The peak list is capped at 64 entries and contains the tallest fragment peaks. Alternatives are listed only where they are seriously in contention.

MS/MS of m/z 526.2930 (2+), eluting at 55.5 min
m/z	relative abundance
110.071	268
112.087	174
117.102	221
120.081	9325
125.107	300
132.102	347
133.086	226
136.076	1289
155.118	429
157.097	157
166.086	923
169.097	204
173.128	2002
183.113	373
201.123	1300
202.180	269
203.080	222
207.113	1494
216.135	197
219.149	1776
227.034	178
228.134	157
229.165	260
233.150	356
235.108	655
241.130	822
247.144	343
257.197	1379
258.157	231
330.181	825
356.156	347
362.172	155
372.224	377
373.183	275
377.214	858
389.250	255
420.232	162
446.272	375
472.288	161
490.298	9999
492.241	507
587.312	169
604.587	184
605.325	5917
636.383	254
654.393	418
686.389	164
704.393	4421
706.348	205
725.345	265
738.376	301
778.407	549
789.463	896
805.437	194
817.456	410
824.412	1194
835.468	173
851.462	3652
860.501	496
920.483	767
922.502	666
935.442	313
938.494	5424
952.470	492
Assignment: LSFVDTRTL
Confidence: very strong, 99%
Modifications: none; Chemical formula: C47H78N12O15; Precursor error: +0.5 ppm; Explained intensity: 75%; Bonds covered: 8 of 8; Protein: Collagen alpha-2(I) chain (COL1A2, P08123); Species: Homo sapiens
Peak labels: [(132.102, "y1 +L"), (233.150, "y2 +T"), (389.250, "y3 +R"), (490.298, "y4 +T"), (605.325, "y5 +D"), (704.393, "y6 +V"), (851.462, "y7 +F"), (938.494, "y8 +S"), (201.123, "b2 +LS"), (920.483, "b8"), (372.224, "y3-NH3"), (472.288, "y4-H2O"), (587.312, "y5-H2O"), (686.389, "y6-H2O"), (183.113, "b2-H2O"), (330.181, "b3-H2O"), (173.128, "a2"), (207.113, "int(SF-CO)"), (219.149, "int(FV-CO)"), (235.108, "int(SF)"), (247.144, "int(FV)"), (258.157, "int(TR)"), (362.172, "int(FVD)"), (373.183, "int(DTR)"), (112.087, "R-NH3 immonium"), (120.081, "F immonium")]

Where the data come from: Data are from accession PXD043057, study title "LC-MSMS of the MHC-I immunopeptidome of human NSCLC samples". Species: Homo sapiens. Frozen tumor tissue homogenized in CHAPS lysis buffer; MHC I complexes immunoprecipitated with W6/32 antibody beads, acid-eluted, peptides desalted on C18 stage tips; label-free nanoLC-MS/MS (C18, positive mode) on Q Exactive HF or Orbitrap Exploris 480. Sample conditions: material: lung tumor tissue; clinical group: non-small cell lung carcinoma; extract: MHC class I immunoprecipitation (W6/32), eluted peptides. The peptides were analyzed without enzymatic digestion.